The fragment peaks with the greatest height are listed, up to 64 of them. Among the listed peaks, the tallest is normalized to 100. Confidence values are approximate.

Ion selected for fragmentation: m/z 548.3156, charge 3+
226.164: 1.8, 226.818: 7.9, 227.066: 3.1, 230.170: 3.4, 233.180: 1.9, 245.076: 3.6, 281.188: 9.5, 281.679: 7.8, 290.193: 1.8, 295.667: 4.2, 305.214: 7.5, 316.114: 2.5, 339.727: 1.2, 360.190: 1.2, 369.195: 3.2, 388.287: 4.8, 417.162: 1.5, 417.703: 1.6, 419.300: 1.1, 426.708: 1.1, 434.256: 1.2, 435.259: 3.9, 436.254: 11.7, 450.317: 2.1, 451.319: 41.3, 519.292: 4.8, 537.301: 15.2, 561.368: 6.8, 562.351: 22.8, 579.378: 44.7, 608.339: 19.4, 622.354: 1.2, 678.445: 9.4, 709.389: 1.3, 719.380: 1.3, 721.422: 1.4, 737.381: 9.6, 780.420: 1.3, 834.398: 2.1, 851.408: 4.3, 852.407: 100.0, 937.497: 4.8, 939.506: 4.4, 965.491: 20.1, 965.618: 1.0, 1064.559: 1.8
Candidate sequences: {"(tmtpro)-MTAEDLVQK(tmtpro)": "very high, 99%"}
Calculated mass: 1641.9257 Da; Error: -0.4 ppm; Matched intensity: 85%; Backbone bonds with an ion: 8 of 8; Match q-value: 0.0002; Source protein: YusX protein (yusX, Q6MHE7); Protein positions: 568-576; Precursor neutral mass: 1641.925 Da; Order not fixed by the main ion series: none
Fragment matches: y1++ 226.164, internal-ED-H2O 227.066, internal-ED 245.076, y2-NH3++ 281.679, y2++ 290.193, intact tag 305.214, internal-AED 316.114, y3++ 339.727, internal-TAED 417.162, b1 436.254, y1 451.319, b2-H2O 519.292, b2 537.301, y2-H2O 561.368, y2-NH3 562.351, y2 579.378, b3 608.339, y3 678.445, a4 709.389, b4 737.381, b5-H2O 834.398, b5 852.407, a6 937.497, b6 965.491, b7 1064.559

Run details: The biological source of the sample is Bdellovibrio bacteriovorus HD100. Recorded for this sample: strain: HD100 and K-12 MG1655; material: cell pellet; genotype: wild type; medium: Ca/HEPES buffer. For digestion, trypsin was used. Spectra were acquired on Orbitrap Fusion Lumos.